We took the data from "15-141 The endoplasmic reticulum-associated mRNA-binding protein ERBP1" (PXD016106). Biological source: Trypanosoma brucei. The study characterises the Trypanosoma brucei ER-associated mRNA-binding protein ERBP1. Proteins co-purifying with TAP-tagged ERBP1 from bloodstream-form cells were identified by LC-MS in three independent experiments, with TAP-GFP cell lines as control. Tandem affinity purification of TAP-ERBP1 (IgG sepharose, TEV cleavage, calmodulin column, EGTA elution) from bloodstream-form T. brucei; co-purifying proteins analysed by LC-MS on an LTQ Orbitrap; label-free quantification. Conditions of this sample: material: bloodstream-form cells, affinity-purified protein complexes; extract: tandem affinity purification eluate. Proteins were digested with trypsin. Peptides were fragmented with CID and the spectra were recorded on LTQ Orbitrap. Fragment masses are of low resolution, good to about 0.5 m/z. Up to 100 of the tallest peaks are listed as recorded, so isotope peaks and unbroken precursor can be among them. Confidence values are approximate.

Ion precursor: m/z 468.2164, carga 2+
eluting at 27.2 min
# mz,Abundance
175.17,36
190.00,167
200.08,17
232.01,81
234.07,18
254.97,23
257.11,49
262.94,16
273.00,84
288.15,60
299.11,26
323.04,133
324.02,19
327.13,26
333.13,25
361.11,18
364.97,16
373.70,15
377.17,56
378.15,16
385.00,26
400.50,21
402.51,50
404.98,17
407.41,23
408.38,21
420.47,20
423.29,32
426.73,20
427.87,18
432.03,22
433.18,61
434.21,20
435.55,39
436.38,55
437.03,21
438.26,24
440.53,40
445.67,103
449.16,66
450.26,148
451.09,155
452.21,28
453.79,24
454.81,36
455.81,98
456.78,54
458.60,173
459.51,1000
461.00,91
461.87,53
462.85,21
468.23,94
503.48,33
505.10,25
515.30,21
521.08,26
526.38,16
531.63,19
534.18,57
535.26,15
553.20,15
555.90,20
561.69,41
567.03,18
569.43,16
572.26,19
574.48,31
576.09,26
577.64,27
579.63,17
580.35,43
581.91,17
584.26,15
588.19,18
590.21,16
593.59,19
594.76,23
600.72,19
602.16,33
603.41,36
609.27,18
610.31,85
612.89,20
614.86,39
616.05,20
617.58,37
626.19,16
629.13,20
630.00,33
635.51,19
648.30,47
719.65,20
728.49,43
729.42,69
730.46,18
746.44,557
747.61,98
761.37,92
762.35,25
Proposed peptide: (ac)-M(ox)ENTNLR
Reliability: very high
PTMs: acetylation on the N-terminus and oxidation on M1 | Chemical formula: C36H62N12O15S | Monoisotopic mass: 934.4178 Da | Precursor mass error: +0.4 ppm | Backbone bonds with an ion: 5 of 6
Annotation: 175.17 y(1) | 190.00 b(1) | 288.15 y(2) | 433.18 b(3) | 434.21 b(3) iso1 | 459.51 prec-H2O^2 | 534.18 b(4) | 535.26 b(4) iso1 | 648.30 b(5) | 746.44 y(6) | 747.61 y(6) iso1 | 761.37 b(6) | 762.35 b(6) iso1